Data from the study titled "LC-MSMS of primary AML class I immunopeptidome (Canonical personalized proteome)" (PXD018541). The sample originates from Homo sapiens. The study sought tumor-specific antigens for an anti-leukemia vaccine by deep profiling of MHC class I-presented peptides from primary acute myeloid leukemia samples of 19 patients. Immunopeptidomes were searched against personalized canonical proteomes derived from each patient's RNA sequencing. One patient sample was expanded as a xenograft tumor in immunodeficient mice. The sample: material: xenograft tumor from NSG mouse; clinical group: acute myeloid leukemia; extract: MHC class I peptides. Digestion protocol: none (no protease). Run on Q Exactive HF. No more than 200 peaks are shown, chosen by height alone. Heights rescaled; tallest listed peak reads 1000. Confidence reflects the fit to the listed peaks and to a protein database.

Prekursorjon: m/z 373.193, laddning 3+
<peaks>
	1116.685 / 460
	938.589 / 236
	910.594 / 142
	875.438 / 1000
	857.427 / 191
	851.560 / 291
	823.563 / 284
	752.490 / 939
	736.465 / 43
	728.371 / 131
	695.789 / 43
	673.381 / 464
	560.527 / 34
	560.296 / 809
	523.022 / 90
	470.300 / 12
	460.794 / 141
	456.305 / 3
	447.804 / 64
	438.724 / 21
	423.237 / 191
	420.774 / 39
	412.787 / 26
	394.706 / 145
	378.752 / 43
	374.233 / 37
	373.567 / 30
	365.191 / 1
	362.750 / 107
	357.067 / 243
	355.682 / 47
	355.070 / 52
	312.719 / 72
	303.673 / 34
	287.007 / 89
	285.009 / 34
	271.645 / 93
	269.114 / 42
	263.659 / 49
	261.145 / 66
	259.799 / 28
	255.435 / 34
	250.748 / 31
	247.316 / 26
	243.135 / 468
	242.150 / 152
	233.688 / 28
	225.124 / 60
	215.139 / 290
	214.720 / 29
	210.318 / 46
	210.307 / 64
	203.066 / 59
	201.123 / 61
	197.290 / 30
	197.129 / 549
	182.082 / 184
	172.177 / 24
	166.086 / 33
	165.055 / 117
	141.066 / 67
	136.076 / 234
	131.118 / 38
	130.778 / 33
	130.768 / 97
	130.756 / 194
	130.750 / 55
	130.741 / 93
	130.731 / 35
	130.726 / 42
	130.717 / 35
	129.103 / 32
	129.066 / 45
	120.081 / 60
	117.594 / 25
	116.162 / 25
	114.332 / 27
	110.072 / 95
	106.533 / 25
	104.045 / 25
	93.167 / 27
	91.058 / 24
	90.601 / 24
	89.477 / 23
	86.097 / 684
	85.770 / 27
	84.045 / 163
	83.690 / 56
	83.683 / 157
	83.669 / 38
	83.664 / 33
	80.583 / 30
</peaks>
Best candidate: ELSDIHTRF (near certain, 99%)
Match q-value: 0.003
Protein: Rho guanine nucleotide exchange factor 2 (ARHGEF2, Q92974)
Protein positions: 285-293
Precursor neutral mass: 1116.557 Da
Peak assignments:
| m/z | ion |
|---|---|
| 84.05 | Imm-E-H2O |
| 86.10 | Imm-L/I |
| 110.07 | Imm-H |
| 120.08 | Imm-F |
| 166.09 | y1 |
| 215.14 | a2 |
| 225.12 | b2-H2O |
| 243.14 | b2 |
| 271.65 | y4-H2O(2+) |
| 394.71 | y6(2+) |
| 423.24 | y3 |
| 560.30 | y4 |
| 673.38 | y5 |
| 857.43 | y7-H2O |
| 875.44 | y7 |